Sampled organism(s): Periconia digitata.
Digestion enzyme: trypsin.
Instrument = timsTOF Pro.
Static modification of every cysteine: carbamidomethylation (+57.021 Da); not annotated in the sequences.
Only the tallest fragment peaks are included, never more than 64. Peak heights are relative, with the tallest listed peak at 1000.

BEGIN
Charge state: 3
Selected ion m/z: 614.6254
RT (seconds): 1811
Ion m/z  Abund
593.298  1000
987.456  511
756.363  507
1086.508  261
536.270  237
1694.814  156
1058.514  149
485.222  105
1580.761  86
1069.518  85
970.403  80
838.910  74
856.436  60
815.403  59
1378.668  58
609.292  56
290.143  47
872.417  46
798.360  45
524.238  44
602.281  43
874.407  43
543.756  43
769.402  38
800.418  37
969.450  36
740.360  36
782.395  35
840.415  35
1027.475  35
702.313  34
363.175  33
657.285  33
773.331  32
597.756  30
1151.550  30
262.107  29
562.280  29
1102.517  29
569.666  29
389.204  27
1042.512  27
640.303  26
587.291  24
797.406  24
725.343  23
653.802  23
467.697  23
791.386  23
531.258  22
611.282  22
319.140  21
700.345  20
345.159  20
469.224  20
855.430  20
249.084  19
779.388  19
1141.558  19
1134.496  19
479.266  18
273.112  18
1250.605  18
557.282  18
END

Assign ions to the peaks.
y2: 290.143
y3: 389.204
y4: 536.270
y5: 593.298
y6: 756.363
y7: 855.430
y9: 1027.475
y12: 1378.668
y13 2+: 740.360
y14: 1580.761
y15: 1694.814
b6: 702.313
b7: 815.403
b8: 872.417
b9: 987.456
b10: 1086.508
b10 2+: 543.756
b12 2+: 653.802
y2-NH3: 273.112
y10-NH3 2+: 562.280
y15-H2O 2+: 838.910
b3-H2O: 345.159
b7-NH3: 798.360
b9-H2O: 969.450
b9-NH3: 970.403
b9-H2O 2+: 485.222
a10: 1058.514

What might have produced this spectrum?
FNTTHTIGDVYGFVDR
Confidence: confident
Other possibilities: none in contention

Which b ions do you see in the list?
b6, b7, b8, b9, b10 and b12.

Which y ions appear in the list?
y2, y3, y4, y5, y6, y7, y9, y12, y13, y14 and y15.

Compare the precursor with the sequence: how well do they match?
Expected m/z 614.6321; deviation -10.9 ppm.

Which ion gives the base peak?
m/z 593.298 is labelled y5, which refers to the last 5 residues (GFVDR), charge 1+.